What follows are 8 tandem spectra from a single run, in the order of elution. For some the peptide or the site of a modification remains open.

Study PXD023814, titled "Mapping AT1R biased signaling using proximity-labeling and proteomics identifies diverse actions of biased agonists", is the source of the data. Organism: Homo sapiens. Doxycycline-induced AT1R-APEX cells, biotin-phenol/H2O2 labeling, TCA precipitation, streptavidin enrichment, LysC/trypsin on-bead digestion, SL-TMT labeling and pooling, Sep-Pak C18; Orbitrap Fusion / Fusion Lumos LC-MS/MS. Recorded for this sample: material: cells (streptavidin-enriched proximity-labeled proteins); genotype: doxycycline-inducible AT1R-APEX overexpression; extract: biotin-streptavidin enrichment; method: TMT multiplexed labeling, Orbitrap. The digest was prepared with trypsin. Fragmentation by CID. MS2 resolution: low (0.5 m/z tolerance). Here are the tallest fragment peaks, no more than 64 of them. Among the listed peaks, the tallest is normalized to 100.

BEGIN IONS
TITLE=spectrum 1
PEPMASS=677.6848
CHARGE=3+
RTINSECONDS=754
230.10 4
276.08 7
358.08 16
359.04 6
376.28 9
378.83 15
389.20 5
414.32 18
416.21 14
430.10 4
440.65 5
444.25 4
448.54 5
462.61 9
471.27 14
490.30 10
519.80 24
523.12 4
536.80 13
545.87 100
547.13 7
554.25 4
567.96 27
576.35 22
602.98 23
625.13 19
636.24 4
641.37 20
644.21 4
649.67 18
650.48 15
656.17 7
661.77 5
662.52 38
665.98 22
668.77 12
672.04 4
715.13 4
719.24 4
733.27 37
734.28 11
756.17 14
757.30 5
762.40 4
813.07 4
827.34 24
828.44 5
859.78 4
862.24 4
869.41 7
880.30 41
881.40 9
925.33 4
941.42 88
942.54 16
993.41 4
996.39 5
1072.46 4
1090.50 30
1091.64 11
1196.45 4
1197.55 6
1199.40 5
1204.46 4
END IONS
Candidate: [+229.1629]-VSPQDANPLM[+15.9949]AN[+0.9840]GTLTR, fairly confident
Precursor error: +1.0 ppm
Bond coverage: 13 of 16
Measured neutral mass: 2030.033 Da
Labelled peaks: y(2) at 276.08, b(5) 2+ at 378.83, y(3) at 389.20, b(6) 2+ at 414.32, b(2) at 416.21, y(8) 2+ at 440.65, b(7) 2+ at 471.27, y(4) at 490.30, b(8) 2+ at 519.80, y(10)-H2O 2+ at 536.80, y(10) 2+ at 545.87, y(5) at 547.13, b(9) 2+ at 576.35, y(11) 2+ at 602.98, b(4) at 641.37, y(6)-H2O at 644.21, b(10) 2+ at 649.67, y(6) at 662.52, y(7) at 733.27, y(7) 13C at 734.28, b(13)-H2O 2+ at 762.40, b(6) at 827.34, b(6) 13C at 828.44, b(15)-H2O 2+ at 869.41, y(8) at 880.30, y(8) 13C at 881.40, b(7) at 941.42, b(7) 13C at 942.54, y(9) at 993.41, y(10)-H2O at 1072.46, y(10) at 1090.50, y(10) 13C at 1091.64, y(11) at 1204.46

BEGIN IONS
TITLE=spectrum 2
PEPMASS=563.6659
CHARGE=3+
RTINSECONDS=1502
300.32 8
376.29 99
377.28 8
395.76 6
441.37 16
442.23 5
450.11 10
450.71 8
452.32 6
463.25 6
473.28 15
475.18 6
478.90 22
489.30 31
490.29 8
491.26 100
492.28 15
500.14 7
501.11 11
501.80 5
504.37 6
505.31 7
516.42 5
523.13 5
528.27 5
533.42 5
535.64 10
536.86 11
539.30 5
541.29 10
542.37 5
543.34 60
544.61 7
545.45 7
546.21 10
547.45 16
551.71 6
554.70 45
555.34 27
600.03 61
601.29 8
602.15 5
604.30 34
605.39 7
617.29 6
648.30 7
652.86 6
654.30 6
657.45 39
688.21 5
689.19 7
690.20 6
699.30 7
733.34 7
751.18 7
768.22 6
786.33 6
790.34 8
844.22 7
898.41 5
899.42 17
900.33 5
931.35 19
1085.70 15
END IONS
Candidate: [+229.1629]-VLQESLGELDK[+229.1629], confident
Precursor error: -0.2 ppm
Bond coverage: 7 of 10
Measured neutral mass: 1687.976 Da
Labelled peaks: y(1) at 376.29, y(1) 13C at 377.28, y(5) 2+ at 395.76, b(6)-H2O 2+ at 441.37, b(6) 2+ at 450.11, y(6) 2+ at 452.32, y(2)-H2O at 473.28, b(7) 2+ at 478.90, y(2) at 491.26, y(2) 13C at 492.28, b(8) 2+ at 543.34, b(9) 2+ at 600.03, y(3) at 604.30, y(3) 13C at 605.39, b(10) 2+ at 657.45, b(4) at 699.30, y(4) at 733.34, b(5) at 786.33, y(5) at 790.34, b(6) at 899.42, b(6) 13C at 900.33, b(8) at 1085.70

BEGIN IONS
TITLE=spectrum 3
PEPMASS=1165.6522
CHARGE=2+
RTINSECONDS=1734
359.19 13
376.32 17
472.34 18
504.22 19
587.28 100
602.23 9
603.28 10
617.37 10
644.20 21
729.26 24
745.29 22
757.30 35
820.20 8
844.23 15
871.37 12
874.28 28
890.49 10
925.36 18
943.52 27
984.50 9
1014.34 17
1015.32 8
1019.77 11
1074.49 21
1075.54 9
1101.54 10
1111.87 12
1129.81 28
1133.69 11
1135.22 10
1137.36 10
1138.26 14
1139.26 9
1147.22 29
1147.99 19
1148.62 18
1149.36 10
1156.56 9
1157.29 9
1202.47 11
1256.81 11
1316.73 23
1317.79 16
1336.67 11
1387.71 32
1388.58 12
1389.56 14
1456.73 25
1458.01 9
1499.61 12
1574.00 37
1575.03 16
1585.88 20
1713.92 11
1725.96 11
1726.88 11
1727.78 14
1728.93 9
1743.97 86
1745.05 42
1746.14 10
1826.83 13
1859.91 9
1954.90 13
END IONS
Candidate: [+229.1629]-EIN[+0.9840]GISVANQTVEQLQK[+229.1629], confident
Precursor error: +0.2 ppm
Bond coverage: 14 of 16
Measured neutral mass: 2329.290 Da
Labelled peaks: b(1) at 359.19, y(1) at 376.32, b(2) at 472.34, y(2) at 504.22, b(3) at 587.28, y(3) at 617.37, b(4) at 644.20, a(5) at 729.26, y(4) at 745.29, b(5) at 757.30, b(6) or y(13) 2+ at 844.23, y(5) at 874.28, b(7)-H2O at 925.36, b(7) at 943.52, b(8) at 1014.34, b(8) 13C at 1015.32, y(7) at 1074.49, y(7) 13C at 1075.54, precursor-H2O 2+ at 1156.56, y(8) at 1202.47, b(10) at 1256.81, y(9) at 1316.73, y(9) 13C at 1317.79, y(10) at 1387.71, y(10) 13C at 1388.58, b(12) at 1456.73, y(12) at 1574.00, y(12) 13C at 1575.03, b(13) at 1585.88, b(14) at 1713.92, y(14)-H2O at 1725.96, y(14)-H2O 13C at 1726.88, y(14) at 1743.97, y(14) 13C at 1745.05, b(15) at 1826.83, b(16) at 1954.90

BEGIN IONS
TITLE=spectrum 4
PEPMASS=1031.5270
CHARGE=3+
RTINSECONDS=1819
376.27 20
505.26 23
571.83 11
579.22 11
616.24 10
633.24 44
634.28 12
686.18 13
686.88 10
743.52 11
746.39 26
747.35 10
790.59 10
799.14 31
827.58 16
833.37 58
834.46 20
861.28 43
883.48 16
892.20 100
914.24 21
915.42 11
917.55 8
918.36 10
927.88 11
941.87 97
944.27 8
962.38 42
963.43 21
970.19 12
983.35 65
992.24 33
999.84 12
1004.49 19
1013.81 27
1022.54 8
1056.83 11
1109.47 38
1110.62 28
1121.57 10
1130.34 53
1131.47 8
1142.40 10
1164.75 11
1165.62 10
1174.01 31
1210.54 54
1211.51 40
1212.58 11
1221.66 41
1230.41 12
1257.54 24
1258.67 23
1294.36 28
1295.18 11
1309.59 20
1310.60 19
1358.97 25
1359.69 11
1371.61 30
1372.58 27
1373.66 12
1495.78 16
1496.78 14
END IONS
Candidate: [+229.1629]-VLHYGDLDDNPQGEVTFESLQEK[+229.1629] as its M+1 isotope, tentative / [+229.1629]-VLHYGDLDDN[+0.9840]PQGEVTFESLQEK[+229.1629], doubtful / [+229.1629]-VLHYGDLDDNPQ[+0.9840]GEVTFESLQEK[+229.1629], doubtful
Measured neutral mass: 3091.559 Da (M+1 peak)
Labelled peaks, taking the likeliest candidate: y(1) at 376.27, y(2) at 505.26, b(8) 2+ at 571.83, b(3) at 579.22, y(3)-NH3 at 616.24, y(3) at 633.24, y(3) 13C at 634.28, b(10) 2+ at 686.18, y(4) at 746.39, y(4) 13C at 747.35, b(12) 2+ at 799.14, b(13) 2+ at 827.58, y(5) at 833.37, y(5) 13C at 834.46, y(13) 2+ at 861.28, b(14) 2+ at 892.20, b(6) at 914.24, b(6) 13C at 915.42, y(14) 2+ at 918.36, b(15) 2+ at 941.87, y(6) at 962.38, y(6) 13C at 963.43, b(16)-H2O 2+ or b(16)-NH3 2+ at 983.35, b(16) 2+ at 992.24, y(7) at 1109.47, y(7) 13C at 1110.62, b(18) 2+ at 1130.34, b(8) at 1142.40, b(19) 2+ at 1174.01, y(8) at 1210.54, y(8) 13C at 1211.51, b(9) at 1257.54, b(9) 13C at 1258.67, b(21) 2+ at 1294.36, y(9) at 1309.59, y(9) 13C at 1310.60, b(10) at 1371.61, b(10) 13C at 1372.58, y(11) at 1495.78, y(11) 13C at 1496.78

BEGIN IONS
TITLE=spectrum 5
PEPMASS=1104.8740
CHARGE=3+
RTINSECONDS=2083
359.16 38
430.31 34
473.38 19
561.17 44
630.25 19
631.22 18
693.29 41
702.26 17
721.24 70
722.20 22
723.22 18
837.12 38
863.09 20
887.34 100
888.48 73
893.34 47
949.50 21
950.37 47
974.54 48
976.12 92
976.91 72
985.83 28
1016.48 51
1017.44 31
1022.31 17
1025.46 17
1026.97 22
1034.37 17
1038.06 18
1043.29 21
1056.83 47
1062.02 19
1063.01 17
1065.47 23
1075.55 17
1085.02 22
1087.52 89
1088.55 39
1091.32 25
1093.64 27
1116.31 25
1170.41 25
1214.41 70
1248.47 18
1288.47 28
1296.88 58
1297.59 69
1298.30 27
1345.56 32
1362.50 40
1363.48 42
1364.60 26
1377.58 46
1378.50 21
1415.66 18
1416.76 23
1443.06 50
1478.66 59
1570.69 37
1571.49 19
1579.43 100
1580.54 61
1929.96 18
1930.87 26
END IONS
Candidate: [+229.1629]-EAMC[+57.0215]PGVSGEDSSLLLATQVEGQATNLQR plus a sodium ion in place of a proton (+21.982 Da), site not determined, tentative
Measured neutral mass: 3311.600 Da
Labelled peaks: b(1) at 359.16, b(2) at 430.31, b(3) at 561.17, y(6) at 702.26, b(4) at 721.24, b(4) 13C at 722.20, y(8) at 887.34, y(8) 13C at 888.48, b(15) 2+ at 893.34, b(16) 2+ at 949.50, b(7) at 974.54, b(17)-H2O 2+ at 976.12, y(9) at 1016.48, y(9) 13C at 1017.44, y(19) 2+ at 1022.31, b(18)-H2O 2+ or b(18)-NH3 2+ at 1026.97, y(22) 2+ at 1170.41, y(24) 2+ at 1248.47, y(25) 2+ at 1296.88, y(13) at 1415.66

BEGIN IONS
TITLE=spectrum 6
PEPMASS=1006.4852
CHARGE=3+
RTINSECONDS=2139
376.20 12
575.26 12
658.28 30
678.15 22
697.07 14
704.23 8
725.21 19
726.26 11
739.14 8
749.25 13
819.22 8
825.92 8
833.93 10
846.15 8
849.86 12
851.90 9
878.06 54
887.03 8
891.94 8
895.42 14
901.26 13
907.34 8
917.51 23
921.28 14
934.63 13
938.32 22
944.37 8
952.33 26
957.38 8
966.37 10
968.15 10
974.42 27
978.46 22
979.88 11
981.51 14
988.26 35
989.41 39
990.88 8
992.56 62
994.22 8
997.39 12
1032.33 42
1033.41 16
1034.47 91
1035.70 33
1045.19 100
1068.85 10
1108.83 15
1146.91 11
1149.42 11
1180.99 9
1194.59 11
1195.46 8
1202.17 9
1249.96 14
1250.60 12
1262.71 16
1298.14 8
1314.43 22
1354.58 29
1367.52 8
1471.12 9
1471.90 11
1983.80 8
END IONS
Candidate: [+229.1629]-TPPPPAMIPMGPAYN[+0.9840]GYPGGYPGDVDR, fairly confident
Precursor error: +1.2 ppm
Bond coverage: 8 of 26
Measured neutral mass: 3016.434 Da
Labelled peaks: y(6) at 658.28, b(14) 2+ at 825.92, y(16) 2+ at 849.86, y(8) or y(17) 2+ at 878.06, b(7) at 921.28, y(18) 2+ at 944.37, y(19) 2+ at 992.56, y(10) at 1032.33, y(10) 13C at 1033.41, b(8) at 1034.47, b(21) 2+ at 1180.99, b(10) at 1262.71, y(13) at 1367.52, y(19) at 1983.80

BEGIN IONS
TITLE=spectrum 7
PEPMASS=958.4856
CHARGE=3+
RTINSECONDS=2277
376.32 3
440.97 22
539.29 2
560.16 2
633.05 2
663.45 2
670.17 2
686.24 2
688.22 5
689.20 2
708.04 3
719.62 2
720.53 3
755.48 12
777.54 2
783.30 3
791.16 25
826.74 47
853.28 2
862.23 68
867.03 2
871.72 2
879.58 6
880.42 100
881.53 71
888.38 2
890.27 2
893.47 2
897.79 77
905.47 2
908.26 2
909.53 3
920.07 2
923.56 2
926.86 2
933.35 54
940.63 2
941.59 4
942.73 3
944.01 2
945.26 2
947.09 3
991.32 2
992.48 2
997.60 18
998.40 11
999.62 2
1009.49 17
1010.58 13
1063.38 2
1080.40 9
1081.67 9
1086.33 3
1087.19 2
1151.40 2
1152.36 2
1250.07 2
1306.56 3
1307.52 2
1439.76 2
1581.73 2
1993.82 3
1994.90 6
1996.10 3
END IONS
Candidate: C[+57.0215]GTLGAQPDGEPAALAAAAAAEPPFYK[+229.1629], fairly confident
Precursor error: +2.8 ppm
Bond coverage: 15 of 26
Measured neutral mass: 2872.435 Da
Labelled peaks: y(1) at 376.32, y(5) 2+ at 440.97, y(2) at 539.29, b(6) at 560.16, b(14) 2+ at 663.45, b(7) at 688.22, b(7) 13C at 689.20, b(15) 2+ at 719.62, b(16) 2+ at 755.48, y(4) at 783.30, b(17) 2+ at 791.16, b(18) 2+ at 826.74, b(19) 2+ at 862.23, y(5) at 880.42, y(5) 13C at 881.53, b(20) 2+ at 897.79, b(21) 2+ at 933.35, y(6)-NH3 at 992.48, b(22) 2+ at 997.60, y(6) at 1009.49, y(6) 13C at 1010.58, y(7) at 1080.40, b(11) at 1086.33, b(11) 13C at 1087.19, y(8) at 1151.40, y(8) 13C at 1152.36, b(22) at 1993.82

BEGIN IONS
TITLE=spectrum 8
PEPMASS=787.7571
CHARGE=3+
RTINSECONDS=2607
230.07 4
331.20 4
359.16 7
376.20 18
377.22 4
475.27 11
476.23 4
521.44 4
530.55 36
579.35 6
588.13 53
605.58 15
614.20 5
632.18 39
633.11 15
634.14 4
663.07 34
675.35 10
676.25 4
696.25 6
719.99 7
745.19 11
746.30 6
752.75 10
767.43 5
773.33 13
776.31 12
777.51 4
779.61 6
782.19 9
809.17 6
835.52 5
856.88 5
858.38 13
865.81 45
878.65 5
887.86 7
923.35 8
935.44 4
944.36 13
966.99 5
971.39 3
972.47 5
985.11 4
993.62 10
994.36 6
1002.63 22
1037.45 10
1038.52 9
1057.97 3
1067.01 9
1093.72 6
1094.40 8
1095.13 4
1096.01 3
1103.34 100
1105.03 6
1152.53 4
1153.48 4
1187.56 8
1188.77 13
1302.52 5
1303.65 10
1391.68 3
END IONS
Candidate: unassigned
Measured neutral mass: 2360.249 Da